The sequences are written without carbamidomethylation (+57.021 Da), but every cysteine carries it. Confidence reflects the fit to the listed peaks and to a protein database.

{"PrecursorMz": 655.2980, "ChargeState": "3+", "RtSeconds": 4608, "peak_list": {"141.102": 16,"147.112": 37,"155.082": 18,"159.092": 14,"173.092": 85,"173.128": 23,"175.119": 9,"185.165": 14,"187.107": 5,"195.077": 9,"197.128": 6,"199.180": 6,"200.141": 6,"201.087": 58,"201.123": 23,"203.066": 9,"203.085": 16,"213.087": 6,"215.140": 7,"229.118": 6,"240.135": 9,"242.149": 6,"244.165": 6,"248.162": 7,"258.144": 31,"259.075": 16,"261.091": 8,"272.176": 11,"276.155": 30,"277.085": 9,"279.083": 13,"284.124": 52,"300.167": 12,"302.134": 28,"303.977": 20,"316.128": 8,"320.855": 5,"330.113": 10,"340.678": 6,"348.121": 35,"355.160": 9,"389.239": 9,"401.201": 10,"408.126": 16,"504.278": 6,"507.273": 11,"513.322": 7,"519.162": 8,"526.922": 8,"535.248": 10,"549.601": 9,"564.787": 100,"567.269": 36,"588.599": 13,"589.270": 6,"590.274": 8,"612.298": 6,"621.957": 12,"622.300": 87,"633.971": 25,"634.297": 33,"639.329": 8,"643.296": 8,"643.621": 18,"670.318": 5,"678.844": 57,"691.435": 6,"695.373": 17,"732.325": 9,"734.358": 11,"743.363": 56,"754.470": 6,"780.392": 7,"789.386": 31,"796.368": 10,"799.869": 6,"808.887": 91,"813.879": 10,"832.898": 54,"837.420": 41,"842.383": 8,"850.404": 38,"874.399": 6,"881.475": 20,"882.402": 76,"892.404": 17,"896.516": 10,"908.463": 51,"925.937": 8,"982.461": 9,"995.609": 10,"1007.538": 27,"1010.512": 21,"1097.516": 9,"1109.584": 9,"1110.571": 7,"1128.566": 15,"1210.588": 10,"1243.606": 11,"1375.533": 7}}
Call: AEM[Oxidation]MELN[Deamidated]DRFASYIEK
Chance of being right: 0.99
Could also be: none
Modified residues: oxidation on M3 and deamidation on N7
Calculated monoisotopic mass: 1962.8703 Da
Matched intensity: 52%
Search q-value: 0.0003
Species: Bos taurus
Residues whose order the peaks leave open: A1-E2, R9-A11, S12-Y13
Peak identities:
* 147.112 = y1
* 173.092 = a2
* 201.087 = b2
* 201.123 = LN[Deamidated]-CO internal
* 229.118 = LN[Deamidated] internal
* 258.144 = y2-H2O
* 259.075 = EM[Oxidation]-H2O internal
* 261.091 = ME internal
* 276.155 = y2
* 277.085 = EM[Oxidation] internal
* 279.083 = M[Oxidation]M internal
* 284.124 = b3-CH4SO
* 330.113 = b3-H2O
* 348.121 = b3
* 389.239 = y3
* 408.126 = EM[Oxidation]M internal
* 507.273 = y8^2+
* 564.787 = y9^2+
* 588.599 = y14^3+
* 622.300 = y10^2+
* 639.329 = y5
* 678.844 = y11^2+
* 734.358 = y12-H2O^2+
* 743.363 = y12^2+
* 799.869 = y13-H2O^2+
* 808.887 = y13^2+
* 850.404 = y14-CH4SO^2+
* 882.402 = y14^2+
* 1128.566 = y9
* 1243.606 = y10

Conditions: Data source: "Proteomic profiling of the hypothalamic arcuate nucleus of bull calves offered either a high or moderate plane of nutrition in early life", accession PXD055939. This sample is of Bos taurus origin. Recorded for this sample: material: hypothalamic arcuate nucleus. Proteolysis: trypsin. Measured on Q Exactive HF (HCD).